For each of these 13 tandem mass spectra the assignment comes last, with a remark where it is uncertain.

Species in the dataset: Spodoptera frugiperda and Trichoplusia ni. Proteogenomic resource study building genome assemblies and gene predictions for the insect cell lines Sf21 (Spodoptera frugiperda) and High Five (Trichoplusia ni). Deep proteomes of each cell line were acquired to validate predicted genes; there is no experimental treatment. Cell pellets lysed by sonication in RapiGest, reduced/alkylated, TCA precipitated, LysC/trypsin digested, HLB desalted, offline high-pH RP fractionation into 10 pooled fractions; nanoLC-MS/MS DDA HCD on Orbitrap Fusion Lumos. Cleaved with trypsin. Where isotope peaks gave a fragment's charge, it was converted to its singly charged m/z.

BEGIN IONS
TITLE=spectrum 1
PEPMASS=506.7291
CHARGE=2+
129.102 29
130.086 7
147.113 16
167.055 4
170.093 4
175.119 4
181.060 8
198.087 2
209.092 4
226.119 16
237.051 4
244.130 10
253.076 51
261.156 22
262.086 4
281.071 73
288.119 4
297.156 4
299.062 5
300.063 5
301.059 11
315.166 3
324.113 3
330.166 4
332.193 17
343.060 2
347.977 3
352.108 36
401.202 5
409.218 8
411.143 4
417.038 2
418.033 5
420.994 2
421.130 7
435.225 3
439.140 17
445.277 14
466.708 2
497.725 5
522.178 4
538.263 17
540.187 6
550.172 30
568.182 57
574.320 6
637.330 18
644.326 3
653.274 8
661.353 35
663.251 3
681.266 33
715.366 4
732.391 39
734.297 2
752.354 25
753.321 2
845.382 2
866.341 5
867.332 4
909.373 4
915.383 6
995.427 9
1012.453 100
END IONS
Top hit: C(pyrocam)HASEIANK (confidence 90%)
Monoisotopic mass: 1011.4444 Da; Mass error: -0.7 ppm; Explained intensity: 78%; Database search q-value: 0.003
Ion assignments: 147.113 (y1 +K), 261.156 (y2 +N), 332.193 (y3 +A), 445.277 (y4 +I), 574.320 (y5 +E), 661.353 (y6 +S), 732.391 (y7 +A), 435.225 (y8^2+ +H), 281.071 (b2 +C(pyrocam)H), 352.108 (b3 +A), 439.140 (b4 +S), 568.182 (b5 +E), 681.266 (b6 +I), 866.341 (b8 +AN), 129.102 (y1-H2O), 130.086 (y1-NH3), 244.130 (y2-NH3), 315.166 (y3-NH3), 644.326 (y6-NH3), 715.366 (y7-NH3), 421.130 (b4-H2O), 550.172 (b5-H2O), 663.251 (b6-H2O), 734.297 (b7-H2O), 253.076 (a2), 324.113 (a3), 411.143 (a4), 540.187 (a5), 653.274 (a6), 497.725 (p-H2O^2+), 1012.453 (p), 288.119 (ASE internal), 330.166 (SEI internal), 401.202 (ASEI internal)

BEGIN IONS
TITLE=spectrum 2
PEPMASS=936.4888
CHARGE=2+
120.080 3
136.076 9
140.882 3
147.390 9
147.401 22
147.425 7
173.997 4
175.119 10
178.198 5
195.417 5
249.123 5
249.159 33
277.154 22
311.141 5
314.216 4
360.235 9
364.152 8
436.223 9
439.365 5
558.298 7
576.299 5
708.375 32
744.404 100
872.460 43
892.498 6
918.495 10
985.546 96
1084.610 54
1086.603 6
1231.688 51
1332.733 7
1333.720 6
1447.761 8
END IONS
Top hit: LYFDTFVLQPASEGKR selected as M+1 (confidence 99%)
Formula: C87H131N21O25; Monoisotopic mass: 1869.9625 Da; Explained intensity: 78%; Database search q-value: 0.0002
Ion assignments: 175.119 (y1 +R), 360.235 (y3 +GK), 576.299 (y5 +SE), 744.404 (y7 +PA), 872.460 (y8 +Q), 985.546 (y9 +L), 1084.610 (y10 +V), 1231.688 (y11 +F), 1332.733 (y12 +T), 1447.761 (y13 +D), 277.154 (b2 +LY), 558.298 (y5-H2O), 249.159 (a2), 249.123 (TF internal), 311.141 (YF internal), 364.152 (FDT internal), 120.080 (immonium F), 136.076 (immonium Y)

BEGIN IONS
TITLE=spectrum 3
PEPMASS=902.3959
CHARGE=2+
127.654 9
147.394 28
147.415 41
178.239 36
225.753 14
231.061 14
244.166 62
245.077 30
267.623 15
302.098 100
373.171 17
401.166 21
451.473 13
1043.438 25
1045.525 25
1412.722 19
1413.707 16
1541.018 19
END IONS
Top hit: DDAVIM(ox)VGDYADYDPK selected as M+1 (confidence 90%)
Formula: C78H115N17O30S; Monoisotopic mass: 1801.7716 Da; Explained intensity: 48%; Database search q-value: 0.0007; Protein match: Delta(24)-sterol reductase (LOC113501990, A0A7E5WFF5); Location: 269-284; Taxon: Trichoplusia ni
Ion assignments: 244.166 (y2 +PK), 1043.438 (y9), 231.061 (b2 +DD), 302.098 (b3 +A), 401.166 (b4 +V), 373.171 (a4)

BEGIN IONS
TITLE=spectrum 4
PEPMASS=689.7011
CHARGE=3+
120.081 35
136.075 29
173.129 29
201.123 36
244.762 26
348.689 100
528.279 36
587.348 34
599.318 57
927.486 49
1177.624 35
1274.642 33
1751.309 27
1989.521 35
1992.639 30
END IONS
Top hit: LREEAPPPAN(deam)GSFLEGIIR (confidence 80%)
Ion assignments: 587.348 (y5), 1177.624 (y11), 528.279 (b4), 599.318 (b5 +A), 348.689 (b6^2+ +P), 120.081 (immonium F)

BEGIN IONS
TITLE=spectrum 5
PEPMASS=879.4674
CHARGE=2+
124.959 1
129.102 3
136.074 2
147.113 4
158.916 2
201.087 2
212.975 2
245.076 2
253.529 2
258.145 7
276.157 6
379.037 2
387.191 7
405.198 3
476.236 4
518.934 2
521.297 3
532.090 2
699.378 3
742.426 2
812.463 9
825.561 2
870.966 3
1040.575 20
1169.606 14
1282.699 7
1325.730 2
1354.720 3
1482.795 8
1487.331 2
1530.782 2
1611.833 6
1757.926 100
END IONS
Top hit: RELTQALLDELAEEK (confidence 99%)
Formula: C75H128N20O28; Monoisotopic mass: 1756.9207 Da; Mass error: -0.3 ppm; Explained intensity: 87%; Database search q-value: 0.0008; Protein match: Protein krasavietz (LOC113501687, A0A7E5WDD5); Location: 256-270; Taxon: Trichoplusia ni
Ion assignments: 147.113 (y1 +K), 276.157 (y2 +E), 405.198 (y3 +E), 476.236 (y4 +A), 699.378 (b6), 812.463 (b7 +L), 1040.575 (b9 +LD), 1169.606 (b10 +E), 1282.699 (b11 +L), 1482.795 (b13 +AE), 1611.833 (b14 +E), 129.102 (y1-H2O), 258.145 (y2-H2O), 387.191 (y3-H2O), 870.966 (p-NH3^2+), 1757.926 (p), 201.087 (AE internal), 245.076 (DE internal)

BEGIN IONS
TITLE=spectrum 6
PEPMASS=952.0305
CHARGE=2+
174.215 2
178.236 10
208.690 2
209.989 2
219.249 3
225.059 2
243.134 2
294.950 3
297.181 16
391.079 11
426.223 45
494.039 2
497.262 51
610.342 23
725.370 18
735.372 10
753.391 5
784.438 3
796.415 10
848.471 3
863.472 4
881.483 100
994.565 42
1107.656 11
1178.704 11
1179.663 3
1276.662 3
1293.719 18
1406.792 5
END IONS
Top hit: REKPVSSPILAEGHQVR (confidence 70%)
Ion assignments: 725.370 (y6), 796.415 (y7 +A), 784.438 (b7), 881.483 (b8 +P), 994.565 (b9 +I), 1107.656 (b10 +L), 1178.704 (b11 +A), 1276.662 (y12-NH3), 863.472 (b8-H2O)

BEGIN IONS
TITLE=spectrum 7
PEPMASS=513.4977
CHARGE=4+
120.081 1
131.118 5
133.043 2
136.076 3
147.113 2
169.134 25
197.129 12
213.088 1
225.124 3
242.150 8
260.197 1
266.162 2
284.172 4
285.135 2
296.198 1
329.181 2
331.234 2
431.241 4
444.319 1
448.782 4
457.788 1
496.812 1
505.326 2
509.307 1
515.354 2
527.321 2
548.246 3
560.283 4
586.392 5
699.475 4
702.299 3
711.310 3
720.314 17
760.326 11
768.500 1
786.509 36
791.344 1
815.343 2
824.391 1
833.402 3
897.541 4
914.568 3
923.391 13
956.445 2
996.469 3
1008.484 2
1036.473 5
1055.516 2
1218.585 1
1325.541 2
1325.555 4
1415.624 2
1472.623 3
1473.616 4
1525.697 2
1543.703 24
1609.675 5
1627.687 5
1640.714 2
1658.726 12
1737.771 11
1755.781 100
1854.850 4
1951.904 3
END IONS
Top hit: VPVPDERFDYLC(cam)EFHK (confidence 99%)
Formula: C94H135N23O27S; Monoisotopic mass: 2049.9618 Da; Mass error: -0.1 ppm; Explained intensity: 65%; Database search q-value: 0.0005
Ion assignments: 147.113 (y1 +K), 284.172 (y2 +H), 431.241 (y3 +F), 560.283 (y4 +E), 720.314 (y5 +C(cam)), 833.402 (y6 +L), 996.469 (y7 +Y), 1543.703 (y11), 1658.726 (y12 +D), 1755.781 (y13 +P), 1854.850 (y14 +V), 1951.904 (y15 +P), 197.129 (b2 +VP), 296.198 (b3 +V), 1055.516 (b9), 1218.585 (b10 +Y), 266.162 (y2-H2O), 702.299 (y5-H2O), 1525.697 (y11-H2O), 1640.714 (y12-H2O), 1737.771 (y13-H2O), 169.134 (a2), 213.088 (PD internal), 285.135 (FH internal), 548.246 (DERF internal), 760.326 (PDERFD internal), 120.081 (immonium F), 133.043 (immonium C(cam)), 136.076 (immonium Y)

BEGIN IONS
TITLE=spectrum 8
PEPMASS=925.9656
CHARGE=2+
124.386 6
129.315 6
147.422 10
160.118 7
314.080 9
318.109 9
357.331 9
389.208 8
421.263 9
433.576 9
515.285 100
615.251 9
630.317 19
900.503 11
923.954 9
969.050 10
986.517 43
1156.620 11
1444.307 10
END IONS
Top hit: SSITSM(ox)AAVSGLVDPAEAK selected as M+1 (confidence 90%)
Formula: C77H132N20O30S; Monoisotopic mass: 1848.9139 Da; Explained intensity: 59%; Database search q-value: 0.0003
Ion assignments: 515.285 (y5), 630.317 (y6 +D), 986.517 (y10), 1156.620 (y12 +AV), 389.208 (b4)

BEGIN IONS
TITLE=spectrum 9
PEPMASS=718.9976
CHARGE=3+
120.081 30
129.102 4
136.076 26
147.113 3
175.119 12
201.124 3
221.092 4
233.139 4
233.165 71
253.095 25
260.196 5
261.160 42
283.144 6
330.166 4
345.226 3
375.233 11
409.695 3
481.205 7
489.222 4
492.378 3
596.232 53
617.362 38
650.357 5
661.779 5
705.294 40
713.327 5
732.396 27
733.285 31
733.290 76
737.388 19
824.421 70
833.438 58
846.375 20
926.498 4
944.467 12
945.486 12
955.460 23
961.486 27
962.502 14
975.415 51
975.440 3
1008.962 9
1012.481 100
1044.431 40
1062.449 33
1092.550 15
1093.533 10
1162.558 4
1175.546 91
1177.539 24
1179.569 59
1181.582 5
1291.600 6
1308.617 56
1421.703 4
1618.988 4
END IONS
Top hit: HDIDDHLESMQTDLESLR selected as M+1 (confidence 99%)
Formula: C88H140N26O35S; Monoisotopic mass: 2152.9695 Da; Explained intensity: 52%; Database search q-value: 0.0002; Protein match: Heat shock factor protein isoform X1 (LOC113496886, A0A7E5VUP6); Location: 549-566; Taxon: Trichoplusia ni
Ion assignments: 175.119 (y1 +R), 375.233 (y3 +SL), 617.362 (y5 +LE), 732.396 (y6 +D), 833.438 (y7 +T), 961.486 (y8 +Q), 1092.550 (y9 +M), 1179.569 (y10 +S), 1308.617 (y11 +E), 1421.703 (y12 +L), 1008.962 (y17^2+), 253.095 (b2 +HD), 481.205 (b4 +ID), 596.232 (b5 +D), 733.290 (b6 +H), 846.375 (b7 +L), 975.415 (b8 +E), 1062.449 (b9 +S), 944.467 (y8-NH3), 1162.558 (y10-NH3), 1291.600 (y11-NH3), 1044.431 (b9-H2O), 705.294 (a6), 201.124 (SL internal), 330.166 (LES internal)

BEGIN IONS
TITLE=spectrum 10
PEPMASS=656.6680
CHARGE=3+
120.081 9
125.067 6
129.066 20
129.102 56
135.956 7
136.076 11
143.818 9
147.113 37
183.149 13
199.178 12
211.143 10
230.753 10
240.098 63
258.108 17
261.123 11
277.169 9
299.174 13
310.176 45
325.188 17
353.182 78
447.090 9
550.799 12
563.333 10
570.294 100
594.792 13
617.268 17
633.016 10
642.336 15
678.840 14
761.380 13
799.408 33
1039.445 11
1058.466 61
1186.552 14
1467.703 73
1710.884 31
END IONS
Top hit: EQLLQGIKN(deam)GNMAPYYK (confidence 85%) or EQLLQGIKNGN(deam)MAPYYK (confidence 10%)
Formula: C88H138N22O27S; Monoisotopic mass: 1966.9822 Da; Mass error: -0.0 ppm; Explained intensity: 72%; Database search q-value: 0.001; Protein match: 26S proteasome non-ATPase regulatory subunit 6 (LOC113493521, A0A7E5VGH0); Location: 35-51; Taxon: Trichoplusia ni
Ion assignments (first sequence): 147.113 (y1 +K), 310.176 (y2 +Y), 570.294 (y4 +PY), 1058.466 (y9), 1186.552 (y10 +K), 678.840 (y12^2+ +GI), 799.408 (y14^2+ +LQ), 1710.884 (y15 +L), 258.108 (b2 +EQ), 129.102 (y1-H2O), 1467.703 (y13-NH3), 240.098 (b2-H2O), 353.182 (b3-H2O), 261.123 (PY internal), 136.076 (immonium Y)

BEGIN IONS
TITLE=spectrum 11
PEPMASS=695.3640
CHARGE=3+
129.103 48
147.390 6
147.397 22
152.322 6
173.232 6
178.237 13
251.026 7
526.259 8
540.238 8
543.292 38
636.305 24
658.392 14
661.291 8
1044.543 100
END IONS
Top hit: KKPTNQPMNPLTNLSDER selected as M+1 (confidence 35%)
Ion assignments: 1044.543 (y9), 129.103 (b2^2+ +KK), 636.305 (y11-H2O^2+)

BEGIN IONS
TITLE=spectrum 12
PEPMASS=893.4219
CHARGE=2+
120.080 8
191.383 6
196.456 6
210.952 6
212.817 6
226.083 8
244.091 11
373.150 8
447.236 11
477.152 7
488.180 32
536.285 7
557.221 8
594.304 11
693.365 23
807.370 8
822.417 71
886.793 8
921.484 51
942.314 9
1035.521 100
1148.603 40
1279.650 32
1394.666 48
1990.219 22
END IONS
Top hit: ENFDMLNVEVFSANR selected as M+1 (confidence 99%)
Formula: C77H117N21O26S; Monoisotopic mass: 1783.8199 Da; Explained intensity: 83%; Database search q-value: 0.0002; Protein match: Uncharacterized protein LOC113494787 (LOC113494787, A0A7E5VL76); Location: 735-749; Taxon: Trichoplusia ni
Ion assignments: 447.236 (y4), 594.304 (y5 +F), 693.365 (y6 +V), 822.417 (y7 +E), 921.484 (y8 +V), 1035.521 (y9 +N), 1148.603 (y10 +L), 1279.650 (y11 +M), 1394.666 (y12 +D), 244.091 (b2 +EN), 226.083 (b2-H2O), 373.150 (b3-H2O), 488.180 (b4-H2O), 120.080 (immonium F)

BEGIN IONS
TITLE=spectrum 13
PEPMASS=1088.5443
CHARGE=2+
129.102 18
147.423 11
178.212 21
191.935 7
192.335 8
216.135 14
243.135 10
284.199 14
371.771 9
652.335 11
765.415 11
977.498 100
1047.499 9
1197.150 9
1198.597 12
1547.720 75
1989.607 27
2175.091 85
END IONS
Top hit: GLLESKPQETDPDLYDNLK selected as M+1 (confidence 90%)
Formula: C95H151N23O35; Monoisotopic mass: 2174.0743 Da; Explained intensity: 77%; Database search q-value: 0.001; Protein match: Uncharacterized protein LOC113497753 (LOC113497753, A0A7E5VY40); Location: 505-523; Taxon: Trichoplusia ni
Ion assignments: 652.335 (y5), 765.415 (y6 +L), 977.498 (y8 +PD), 1547.720 (y13), 284.199 (b3 +GLL), 1198.597 (b11), 129.102 (y1-H2O), 2175.091 (p), 216.135 (SK internal), 243.135 (LE internal)